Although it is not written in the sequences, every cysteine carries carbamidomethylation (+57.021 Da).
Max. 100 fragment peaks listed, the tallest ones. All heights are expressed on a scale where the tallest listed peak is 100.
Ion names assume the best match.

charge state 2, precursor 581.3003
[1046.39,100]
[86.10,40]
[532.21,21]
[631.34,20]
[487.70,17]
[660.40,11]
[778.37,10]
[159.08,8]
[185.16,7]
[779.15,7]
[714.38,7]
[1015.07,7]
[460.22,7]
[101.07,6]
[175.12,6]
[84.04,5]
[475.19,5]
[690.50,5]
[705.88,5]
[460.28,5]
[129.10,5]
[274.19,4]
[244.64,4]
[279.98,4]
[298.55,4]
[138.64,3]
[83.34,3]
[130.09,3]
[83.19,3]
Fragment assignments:
mz,ion
86.10,imm. L/I
631.34,y5
778.37,y6
714.38,y6-CH4SO
460.22,int. ALQM[Oxidation]
101.07,imm. Q
175.12,y1
84.04,imm. E-H2O
274.19,y2
Peptide candidates:
1) AALQM[Oxidation]VEEVR (90%)
Precursor error: +0.1 ppm; Explained intensity: 32%; Cleavages seen: 4 of 9; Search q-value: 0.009; Neutral mass: 1160.586 Da

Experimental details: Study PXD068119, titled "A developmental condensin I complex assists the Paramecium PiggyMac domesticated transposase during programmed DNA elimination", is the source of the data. The specimen is from Paramecium tetraurelia. The study asks how the Paramecium PiggyMac (Pgm) domesticated transposase and its PgmL partners are targeted during programmed DNA elimination. Proximity labelling proteomes of Pgm and PgmL4a revealed condensin I subunits, and immunoprecipitations of a developmental condensin tested its physical links to the cleavage machinery. Enzyme used for proteolysis: trypsin. Which instrument? timsTOF Pro 2.